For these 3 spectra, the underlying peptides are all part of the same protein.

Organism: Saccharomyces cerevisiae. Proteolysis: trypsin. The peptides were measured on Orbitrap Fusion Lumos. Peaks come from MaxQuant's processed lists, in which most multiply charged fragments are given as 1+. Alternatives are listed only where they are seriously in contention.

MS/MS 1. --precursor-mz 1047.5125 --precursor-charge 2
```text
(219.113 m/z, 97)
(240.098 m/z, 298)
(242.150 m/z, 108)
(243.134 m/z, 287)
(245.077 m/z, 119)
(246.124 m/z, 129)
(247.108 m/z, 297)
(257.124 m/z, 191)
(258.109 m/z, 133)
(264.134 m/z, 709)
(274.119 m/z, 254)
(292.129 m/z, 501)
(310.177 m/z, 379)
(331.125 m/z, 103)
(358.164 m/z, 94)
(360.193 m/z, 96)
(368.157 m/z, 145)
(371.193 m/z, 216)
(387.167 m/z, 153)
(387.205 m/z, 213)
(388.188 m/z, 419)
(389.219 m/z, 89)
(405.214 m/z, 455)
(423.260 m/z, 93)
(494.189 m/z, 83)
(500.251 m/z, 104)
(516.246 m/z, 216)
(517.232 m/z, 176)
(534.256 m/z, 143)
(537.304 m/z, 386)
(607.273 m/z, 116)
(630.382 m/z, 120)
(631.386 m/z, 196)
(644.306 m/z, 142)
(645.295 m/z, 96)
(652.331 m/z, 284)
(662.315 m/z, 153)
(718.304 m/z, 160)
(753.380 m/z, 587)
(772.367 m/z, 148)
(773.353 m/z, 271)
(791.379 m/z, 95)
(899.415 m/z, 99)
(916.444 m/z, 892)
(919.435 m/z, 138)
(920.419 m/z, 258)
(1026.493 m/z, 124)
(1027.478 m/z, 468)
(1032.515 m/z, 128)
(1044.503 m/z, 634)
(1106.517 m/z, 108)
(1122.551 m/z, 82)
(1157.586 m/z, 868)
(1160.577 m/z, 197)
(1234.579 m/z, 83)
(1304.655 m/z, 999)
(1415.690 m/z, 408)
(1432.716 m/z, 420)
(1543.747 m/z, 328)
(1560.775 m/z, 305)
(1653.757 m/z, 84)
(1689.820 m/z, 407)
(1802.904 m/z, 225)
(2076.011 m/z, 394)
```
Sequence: QYLEQQFLQYTDNLYK - 99%
Fragment matches:
```text
(219.113 m/z, 97) = ?
(240.098 m/z, 298) = int EQ-18
(242.150 m/z, 108) = int LQ
(243.134 m/z, 287) = int LE
(245.077 m/z, 119) = ?
(246.124 m/z, 129) = ?
(247.108 m/z, 297) = ?
(257.124 m/z, 191) = int QQ
(258.109 m/z, 133) = int EQ
(264.134 m/z, 709) = a2
(274.119 m/z, 254) = b2-18
(292.129 m/z, 501) = b2
(310.177 m/z, 379) = y2
(331.125 m/z, 103) = int TDN
(358.164 m/z, 94) = ?
(360.193 m/z, 96) = ?
(368.157 m/z, 145) = ?
(371.193 m/z, 216) = int LEQ
(387.167 m/z, 153) = ?
(387.205 m/z, 213) = b3-18
(388.188 m/z, 419) = b3-17
(389.219 m/z, 89) = int QFL
(405.214 m/z, 455) = b3
(423.260 m/z, 93) = y3
(494.189 m/z, 83) = int YTDN
(500.251 m/z, 104) = ?
(516.246 m/z, 216) = b4-18
(517.232 m/z, 176) = b4-17
(534.256 m/z, 143) = b4
(537.304 m/z, 386) = y4
(607.273 m/z, 116) = ?
(630.382 m/z, 120) = ?
(631.386 m/z, 196) = ?
(644.306 m/z, 142) = b5-18
(645.295 m/z, 96) = b5-17
(652.331 m/z, 284) = y5
(662.315 m/z, 153) = b5
(718.304 m/z, 160) = ?
(753.380 m/z, 587) = y6
(772.367 m/z, 148) = b6-18
(773.353 m/z, 271) = b6-17
(791.379 m/z, 95) = ?
(899.415 m/z, 99) = y7-17
(916.444 m/z, 892) = y7
(919.435 m/z, 138) = b7-18
(920.419 m/z, 258) = b7-17
(1026.493 m/z, 124) = y8-18
(1027.478 m/z, 468) = y8-17
(1032.515 m/z, 128) = b8-18
(1044.503 m/z, 634) = y8
(1106.517 m/z, 108) = ?
(1122.551 m/z, 82) = ?
(1157.586 m/z, 868) = y9
(1160.577 m/z, 197) = b9-18
(1234.579 m/z, 83) = ?
(1304.655 m/z, 999) = y10
(1415.690 m/z, 408) = y11-17
(1432.716 m/z, 420) = y11
(1543.747 m/z, 328) = y12-17
(1560.775 m/z, 305) = y12
(1653.757 m/z, 84) = b13-18
(1689.820 m/z, 407) = y13
(1802.904 m/z, 225) = y14
(2076.011 m/z, 394) = ?
```

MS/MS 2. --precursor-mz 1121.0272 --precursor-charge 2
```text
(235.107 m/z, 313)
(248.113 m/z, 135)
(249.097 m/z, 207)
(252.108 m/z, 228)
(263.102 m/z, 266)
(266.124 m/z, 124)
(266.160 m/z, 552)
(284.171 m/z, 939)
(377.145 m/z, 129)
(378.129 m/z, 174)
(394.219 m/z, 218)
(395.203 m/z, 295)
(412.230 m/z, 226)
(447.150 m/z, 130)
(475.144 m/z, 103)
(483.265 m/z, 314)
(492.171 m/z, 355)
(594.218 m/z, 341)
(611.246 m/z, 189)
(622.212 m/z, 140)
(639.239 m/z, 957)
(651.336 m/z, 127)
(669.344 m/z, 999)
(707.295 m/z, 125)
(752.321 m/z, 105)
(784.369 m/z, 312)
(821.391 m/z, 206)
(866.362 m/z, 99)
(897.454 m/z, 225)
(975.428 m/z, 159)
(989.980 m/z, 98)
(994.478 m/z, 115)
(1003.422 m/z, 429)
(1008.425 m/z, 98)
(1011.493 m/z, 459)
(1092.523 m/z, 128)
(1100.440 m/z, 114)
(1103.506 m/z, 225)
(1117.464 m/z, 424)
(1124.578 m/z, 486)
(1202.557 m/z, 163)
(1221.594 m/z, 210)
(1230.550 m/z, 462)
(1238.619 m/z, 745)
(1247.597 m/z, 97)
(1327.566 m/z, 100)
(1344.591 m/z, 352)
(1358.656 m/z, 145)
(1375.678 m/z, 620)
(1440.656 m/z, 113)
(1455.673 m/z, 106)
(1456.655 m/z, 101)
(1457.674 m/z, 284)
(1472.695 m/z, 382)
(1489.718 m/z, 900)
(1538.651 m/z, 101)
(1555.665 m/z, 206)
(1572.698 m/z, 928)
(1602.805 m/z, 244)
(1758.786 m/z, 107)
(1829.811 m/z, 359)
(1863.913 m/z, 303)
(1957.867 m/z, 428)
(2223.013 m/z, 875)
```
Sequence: DFDNFINHNLNLDWAQHK - 99%
Fragment matches:
```text
(235.107 m/z, 313) = a2
(248.113 m/z, 135) = ?
(249.097 m/z, 207) = ?
(252.108 m/z, 228) = int NH
(263.102 m/z, 266) = b2
(266.124 m/z, 124) = int QH
(266.160 m/z, 552) = y2-18
(284.171 m/z, 939) = y2
(377.145 m/z, 129) = int FDN
(378.129 m/z, 174) = b3
(394.219 m/z, 218) = y3-18
(395.203 m/z, 295) = y3-17
(412.230 m/z, 226) = y3
(447.150 m/z, 130) = ?
(475.144 m/z, 103) = b4-17
(483.265 m/z, 314) = y4
(492.171 m/z, 355) = b4
(594.218 m/z, 341) = ?
(611.246 m/z, 189) = a5
(622.212 m/z, 140) = b5-17
(639.239 m/z, 957) = b5
(651.336 m/z, 127) = ?
(669.344 m/z, 999) = y5
(707.295 m/z, 125) = ?
(752.321 m/z, 105) = b6
(784.369 m/z, 312) = y6
(821.391 m/z, 206) = ?
(866.362 m/z, 99) = b7
(897.454 m/z, 225) = y7
(975.428 m/z, 159) = a8
(989.980 m/z, 98) = y16^2
(994.478 m/z, 115) = y8-17
(1003.422 m/z, 429) = b8
(1008.425 m/z, 98) = ?
(1011.493 m/z, 459) = y8
(1092.523 m/z, 128) = ?
(1100.440 m/z, 114) = b9-17
(1103.506 m/z, 225) = ?
(1117.464 m/z, 424) = b9
(1124.578 m/z, 486) = y9
(1202.557 m/z, 163) = a10
(1221.594 m/z, 210) = y10-17
(1230.550 m/z, 462) = b10
(1238.619 m/z, 745) = y10
(1247.597 m/z, 97) = ?
(1327.566 m/z, 100) = b11-17
(1344.591 m/z, 352) = b11
(1358.656 m/z, 145) = y11-17
(1375.678 m/z, 620) = y11
(1440.656 m/z, 113) = b12-17
(1455.673 m/z, 106) = ?
(1456.655 m/z, 101) = ?
(1457.674 m/z, 284) = b12
(1472.695 m/z, 382) = y12-17
(1489.718 m/z, 900) = y12
(1538.651 m/z, 101) = ?
(1555.665 m/z, 206) = b13-17
(1572.698 m/z, 928) = b13
(1602.805 m/z, 244) = y13
(1758.786 m/z, 107) = b14
(1829.811 m/z, 359) = b15
(1863.913 m/z, 303) = y15
(1957.867 m/z, 428) = b16
(2223.013 m/z, 875) = ?
```

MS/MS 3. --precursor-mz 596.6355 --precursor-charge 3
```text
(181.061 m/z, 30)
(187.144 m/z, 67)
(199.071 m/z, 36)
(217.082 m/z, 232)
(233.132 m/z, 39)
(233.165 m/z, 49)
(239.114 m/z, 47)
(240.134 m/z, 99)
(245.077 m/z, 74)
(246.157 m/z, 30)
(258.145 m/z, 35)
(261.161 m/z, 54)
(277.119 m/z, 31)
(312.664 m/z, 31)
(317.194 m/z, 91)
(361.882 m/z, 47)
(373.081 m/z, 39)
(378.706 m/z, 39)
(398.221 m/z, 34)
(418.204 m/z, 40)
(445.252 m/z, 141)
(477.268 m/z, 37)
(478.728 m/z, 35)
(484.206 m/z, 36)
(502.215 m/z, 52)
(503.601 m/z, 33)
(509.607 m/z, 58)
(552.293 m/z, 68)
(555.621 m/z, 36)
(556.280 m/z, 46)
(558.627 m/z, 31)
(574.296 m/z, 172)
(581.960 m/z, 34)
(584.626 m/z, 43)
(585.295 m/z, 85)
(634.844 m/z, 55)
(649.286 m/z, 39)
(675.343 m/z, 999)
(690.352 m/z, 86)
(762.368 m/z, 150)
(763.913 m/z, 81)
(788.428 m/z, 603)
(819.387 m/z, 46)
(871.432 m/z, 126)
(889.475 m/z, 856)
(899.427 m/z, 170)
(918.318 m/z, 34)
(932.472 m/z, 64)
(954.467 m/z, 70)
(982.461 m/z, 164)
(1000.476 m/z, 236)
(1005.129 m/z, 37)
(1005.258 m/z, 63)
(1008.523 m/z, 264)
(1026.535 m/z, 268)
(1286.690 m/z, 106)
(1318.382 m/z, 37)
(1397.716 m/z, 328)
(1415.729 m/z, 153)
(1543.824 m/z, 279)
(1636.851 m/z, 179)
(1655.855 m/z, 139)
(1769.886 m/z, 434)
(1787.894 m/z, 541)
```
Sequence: DEKEFLHTITEQAAR - 99%
Fragment matches:
```text
(181.061 m/z, 30) = ?
(187.144 m/z, 67) = ?
(199.071 m/z, 36) = ?
(217.082 m/z, 232) = a2
(233.132 m/z, 39) = ?
(233.165 m/z, 49) = int FL-28
(239.114 m/z, 47) = int HT
(240.134 m/z, 99) = int EK-18
(245.077 m/z, 74) = b2
(246.157 m/z, 30) = y2
(258.145 m/z, 35) = int EK
(261.161 m/z, 54) = int FL
(277.119 m/z, 31) = int EF
(312.664 m/z, 31) = ?
(317.194 m/z, 91) = y3
(361.882 m/z, 47) = ?
(373.081 m/z, 39) = ?
(378.706 m/z, 39) = ?
(398.221 m/z, 34) = int FLH
(418.204 m/z, 40) = ?
(445.252 m/z, 141) = y4
(477.268 m/z, 37) = ?
(478.728 m/z, 35) = ?
(484.206 m/z, 36) = b4-18
(502.215 m/z, 52) = b4
(503.601 m/z, 33) = ?
(509.607 m/z, 58) = ?
(552.293 m/z, 68) = ?
(555.621 m/z, 36) = ?
(556.280 m/z, 46) = y5-18
(558.627 m/z, 31) = ?
(574.296 m/z, 172) = y5
(581.960 m/z, 34) = ?
(584.626 m/z, 43) = ?
(585.295 m/z, 85) = ?
(634.844 m/z, 55) = y11-18^2
(649.286 m/z, 39) = b5
(675.343 m/z, 999) = y6
(690.352 m/z, 86) = ?
(762.368 m/z, 150) = b6
(763.913 m/z, 81) = ?
(788.428 m/z, 603) = y7
(819.387 m/z, 46) = ?
(871.432 m/z, 126) = a7
(889.475 m/z, 856) = y8
(899.427 m/z, 170) = b7
(918.318 m/z, 34) = ?
(932.472 m/z, 64) = ?
(954.467 m/z, 70) = ?
(982.461 m/z, 164) = b8-18
(1000.476 m/z, 236) = b8
(1005.129 m/z, 37) = ?
(1005.258 m/z, 63) = ?
(1008.523 m/z, 264) = y9-18
(1026.535 m/z, 268) = y9
(1286.690 m/z, 106) = y11
(1318.382 m/z, 37) = ?
(1397.716 m/z, 328) = y12-18
(1415.729 m/z, 153) = y12
(1543.824 m/z, 279) = y13
(1636.851 m/z, 179) = ?
(1655.855 m/z, 139) = y14-17
(1769.886 m/z, 434) = ?
(1787.894 m/z, 541) = precursor
```

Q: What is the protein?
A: Nucleoporin NIC96 (NIC96, P34077).

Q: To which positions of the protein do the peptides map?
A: DFDNFINHNLNLDWAQHK (135-152), QYLEQQFLQYTDNLYK (276-291), DEKEFLHTITEQAAR (615-629).

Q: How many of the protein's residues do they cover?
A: A total of 49 of 839 residues (6%).